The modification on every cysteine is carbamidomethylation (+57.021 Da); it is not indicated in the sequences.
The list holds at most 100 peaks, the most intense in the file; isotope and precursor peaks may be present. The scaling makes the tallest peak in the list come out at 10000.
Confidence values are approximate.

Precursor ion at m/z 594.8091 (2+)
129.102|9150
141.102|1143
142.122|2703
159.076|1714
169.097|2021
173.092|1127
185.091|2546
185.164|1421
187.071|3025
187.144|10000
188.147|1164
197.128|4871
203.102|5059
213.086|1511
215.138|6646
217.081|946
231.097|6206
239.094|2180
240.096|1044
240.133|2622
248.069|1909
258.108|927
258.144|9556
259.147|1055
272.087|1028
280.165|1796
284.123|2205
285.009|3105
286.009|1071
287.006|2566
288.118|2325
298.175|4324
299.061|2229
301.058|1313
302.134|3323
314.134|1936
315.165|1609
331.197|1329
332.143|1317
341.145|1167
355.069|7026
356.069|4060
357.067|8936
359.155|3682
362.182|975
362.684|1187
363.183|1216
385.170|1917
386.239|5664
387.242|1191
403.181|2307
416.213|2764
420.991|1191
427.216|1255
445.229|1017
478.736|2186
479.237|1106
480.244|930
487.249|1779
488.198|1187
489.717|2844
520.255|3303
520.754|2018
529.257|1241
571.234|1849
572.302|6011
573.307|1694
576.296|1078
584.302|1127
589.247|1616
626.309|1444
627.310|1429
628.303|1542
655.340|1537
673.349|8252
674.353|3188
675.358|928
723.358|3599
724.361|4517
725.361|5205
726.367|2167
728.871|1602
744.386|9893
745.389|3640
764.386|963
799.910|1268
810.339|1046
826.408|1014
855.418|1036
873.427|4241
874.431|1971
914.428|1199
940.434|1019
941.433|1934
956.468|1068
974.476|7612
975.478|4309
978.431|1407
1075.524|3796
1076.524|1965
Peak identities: 258.14: y3, 386.24: y4, 572.30: y6, 673.35: y7, 744.39: y8, 873.43: y9, 974.48: y10, 1075.52: y11, 215.14: b2, 445.23: b4, 240.13: y3-H2O, 655.34: y7-H2O, 855.42: y9-H2O, 956.47: y10-H2O, 478.74: y10-H2O++, 529.26: y11-H2O++, 197.13: b2-H2O, 298.18: b3-H2O, 427.22: b4-H2O, 187.14: a2, 284.12: int TEA-H2O, 288.12: int TGE, 302.13: int TEA, 314.13: int TTE-H2O, 315.17: int GEK, 332.14: int TTE, 359.16: int EATG, 403.18: int TTEA, 416.21: int TGEK, 188.15: a2 iso1, 259.15: y3 iso1, 387.24: y4 iso1, 479.24: y10-H2O++ iso1, 573.31: y6 iso1, 674.35: y7 iso1, 675.36: y7 iso2, 745.39: y8 iso1, 874.43: y9 iso1, 975.48: y10 iso1, 1076.52: y11 iso1
Proposed peptide: ITTEATGEKPAA
Chance of being right: 99%
Competing matches: none close
Molecular formula: C50H85N13O20
Monoisotopic mass: 1187.6034 Da
Mass error: +0.2 ppm
Intensity explained: 50%
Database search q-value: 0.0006
Measured neutral mass: 1187.604 Da
Order taken from the database: G7-E8, P10-A12

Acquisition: Digest: trypsin. Data were collected on Orbitrap Fusion Lumos.